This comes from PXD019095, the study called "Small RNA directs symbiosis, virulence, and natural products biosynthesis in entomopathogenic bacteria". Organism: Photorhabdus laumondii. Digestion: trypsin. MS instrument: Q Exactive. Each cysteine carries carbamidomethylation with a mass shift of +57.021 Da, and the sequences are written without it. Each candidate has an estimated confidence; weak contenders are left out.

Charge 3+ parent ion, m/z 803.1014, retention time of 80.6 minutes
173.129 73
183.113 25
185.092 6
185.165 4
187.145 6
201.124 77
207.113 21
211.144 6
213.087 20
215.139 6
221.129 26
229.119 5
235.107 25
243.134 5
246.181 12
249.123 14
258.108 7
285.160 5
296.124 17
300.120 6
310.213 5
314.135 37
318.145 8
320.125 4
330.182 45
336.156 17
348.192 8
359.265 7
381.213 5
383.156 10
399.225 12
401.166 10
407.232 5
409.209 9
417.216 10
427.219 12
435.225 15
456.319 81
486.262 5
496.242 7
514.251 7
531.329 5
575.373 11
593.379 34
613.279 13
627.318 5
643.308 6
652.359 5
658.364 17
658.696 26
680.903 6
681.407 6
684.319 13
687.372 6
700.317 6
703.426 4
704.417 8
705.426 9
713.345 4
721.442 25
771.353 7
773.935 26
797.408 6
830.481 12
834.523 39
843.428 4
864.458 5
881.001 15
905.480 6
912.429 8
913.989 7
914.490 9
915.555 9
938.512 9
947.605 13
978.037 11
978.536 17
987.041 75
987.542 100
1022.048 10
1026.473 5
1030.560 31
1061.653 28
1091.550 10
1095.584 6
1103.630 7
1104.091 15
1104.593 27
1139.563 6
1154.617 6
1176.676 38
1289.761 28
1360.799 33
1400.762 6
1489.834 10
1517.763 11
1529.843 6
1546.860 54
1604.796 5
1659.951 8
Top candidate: VTFSPDTIGEALDNLLQHPLVK
Estimated probability: 99%
PTMs: none
Formula: C109H175N27O34
Theoretical neutral mass: 2406.2795 Da
Share of listed intensity explained: 82%
Bonds covered: 20 of 21
Protein: Glutamyl-tRNA reductase (hemA, Q7N587)
Organism: Photorhabdus laumondii
Precursor neutral mass: 2406.282 Da
Fragment matches:
mz,ion
987.542,y18^2 isotope
456.319,y4
201.124,b2
987.041,y18^2
173.129,a2
1546.860,y14
330.182,b3-18
834.523,y7
1176.676,y10
314.135,int. PDT
593.379,y5
1360.799,y12
1030.560,y19^2
1289.761,y11
1061.653,y9
1104.593,y20^2 isotope
773.935,y14^2
221.129,int. TF-28
183.113,b2-18
721.442,y6
235.107,int. FS
207.113,int. FS-28
213.087,int. PD
978.536,y18-17^2
336.156,int. TFS
296.124,int. PDT-18
1104.091,y20^2
881.001,y16^2
435.225,b4
249.123,int. TF
947.605,y8
613.279,int. PDTIGE
830.481,y15^2
246.181,y2
427.219,int. PDTI
978.037,y18-18^2
401.166,int. SPDT
1022.048,y19-17^2
1489.834,y13
417.216,b4-18
938.512,y17^2
348.192,b3
318.145,int. TFS-18
704.417,y6-17
1659.951,y15
258.108,int. GEA
359.265,y3
211.144,int. PL
185.092,int. SP
687.372,y19^3
300.120,int. SPD
187.145,int. TI-28
681.407,y12^2 isotope
1095.584,y20-17^2
215.139,int. TI
1529.843,y14-17
1154.617,y21^2
680.903,y12^2
407.232,a4
310.213,int. PLV
229.119,int. LD
531.329,y9^2
843.428,b8-18